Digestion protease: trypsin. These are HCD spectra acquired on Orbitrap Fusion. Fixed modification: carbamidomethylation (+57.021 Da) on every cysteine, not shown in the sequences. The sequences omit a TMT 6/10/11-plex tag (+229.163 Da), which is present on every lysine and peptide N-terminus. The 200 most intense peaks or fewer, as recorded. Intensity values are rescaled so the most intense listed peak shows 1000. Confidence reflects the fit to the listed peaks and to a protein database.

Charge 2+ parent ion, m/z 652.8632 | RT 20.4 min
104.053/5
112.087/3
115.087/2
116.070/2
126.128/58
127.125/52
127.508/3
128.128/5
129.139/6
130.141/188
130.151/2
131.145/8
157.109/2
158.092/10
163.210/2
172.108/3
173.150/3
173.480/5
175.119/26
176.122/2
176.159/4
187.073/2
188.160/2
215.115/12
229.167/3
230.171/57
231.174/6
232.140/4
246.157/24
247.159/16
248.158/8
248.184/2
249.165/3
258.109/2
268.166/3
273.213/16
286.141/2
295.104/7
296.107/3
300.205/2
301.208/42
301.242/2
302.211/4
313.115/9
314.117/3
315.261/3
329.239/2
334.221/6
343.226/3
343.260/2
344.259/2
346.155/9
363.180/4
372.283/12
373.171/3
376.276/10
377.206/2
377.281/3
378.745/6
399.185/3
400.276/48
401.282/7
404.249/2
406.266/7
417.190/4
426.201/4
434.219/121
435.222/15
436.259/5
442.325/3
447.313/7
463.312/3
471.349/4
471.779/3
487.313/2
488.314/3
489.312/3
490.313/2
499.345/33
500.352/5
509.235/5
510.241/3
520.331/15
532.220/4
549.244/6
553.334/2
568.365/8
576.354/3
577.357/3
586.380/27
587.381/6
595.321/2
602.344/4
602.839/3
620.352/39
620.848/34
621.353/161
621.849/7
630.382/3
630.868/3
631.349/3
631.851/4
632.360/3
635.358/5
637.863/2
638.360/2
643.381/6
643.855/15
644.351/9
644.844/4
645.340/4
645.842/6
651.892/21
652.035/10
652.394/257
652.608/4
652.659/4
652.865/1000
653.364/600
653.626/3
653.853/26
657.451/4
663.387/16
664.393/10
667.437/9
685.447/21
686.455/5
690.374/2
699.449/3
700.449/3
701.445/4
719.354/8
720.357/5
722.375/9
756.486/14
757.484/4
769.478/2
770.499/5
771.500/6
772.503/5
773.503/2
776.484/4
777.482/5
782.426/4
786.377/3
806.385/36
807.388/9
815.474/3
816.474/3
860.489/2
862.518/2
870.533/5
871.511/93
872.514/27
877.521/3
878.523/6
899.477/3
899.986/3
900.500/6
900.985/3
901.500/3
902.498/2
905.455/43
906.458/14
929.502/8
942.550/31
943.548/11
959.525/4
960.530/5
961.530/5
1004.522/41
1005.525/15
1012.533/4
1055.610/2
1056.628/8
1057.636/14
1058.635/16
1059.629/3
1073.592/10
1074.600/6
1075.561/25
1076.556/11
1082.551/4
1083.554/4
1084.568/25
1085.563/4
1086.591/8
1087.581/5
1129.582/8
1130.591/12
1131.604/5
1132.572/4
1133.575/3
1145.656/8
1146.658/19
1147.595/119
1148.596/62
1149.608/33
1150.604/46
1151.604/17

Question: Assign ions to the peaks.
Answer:
175.119 y_1+
232.140 y_2+
363.180 y_3+
434.219 y_4+
549.244 y_5+
719.354 y_7+
806.385 y_8+
905.455 y_9+
1004.522 y_10+
301.208 b_1+
400.276 b_2+
499.345 b_3+
586.380 b_4+
685.447 b_5+
756.486 b_6+
871.511 b_7+
942.550 b_8+
1073.592 b_9+
157.109 y_1-H2O+
158.092 y_1-NH3+
215.115 y_2-NH3+
346.155 y_3-NH3+
417.190 y_4-NH3+
532.220 y_5-NH3+
568.365 b_4-H2O+
667.437 b_5-H2O+
273.213 a_1+
372.283 a_2+
471.349 a_3+
657.451 a_5+
643.855 prec-H2O++
652.865 prec++
187.073 AD internal
258.109 ADA internal
286.141 VAD internal
373.171 SVAD internal
104.053 M immonium
112.087 R-NH3 immonium
230.171 whole tag
126.128 reporter
127.125 reporter
128.128 reporter
129.139 reporter
130.141 reporter
131.145 reporter
176.122 y_1+ isotope
231.174 whole tag isotope
302.211 b_1+ isotope
401.282 b_2+ isotope
435.222 y_4+ isotope
500.352 b_3+ isotope
587.381 b_4+ isotope
644.351 prec-H2O++ isotope
653.364 prec++ isotope
686.455 b_5+ isotope
720.357 y_7+ isotope
757.484 b_6+ isotope
807.388 y_8+ isotope
872.514 b_7+ isotope
906.458 y_9+ isotope
943.548 b_8+ isotope
1005.525 y_10+ isotope
1074.600 b_9+ isotope

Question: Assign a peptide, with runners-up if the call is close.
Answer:
- AVVSVADAMGR (confidence 99%)
Probably mixed in: M[Oxidation]FFDGSK (2+, m/z 653.35): y_1+ 376.276, y_2+ 463.312, y_3+ 520.331, y_4+ 635.358, y_5+ 782.426, b_4+ 786.377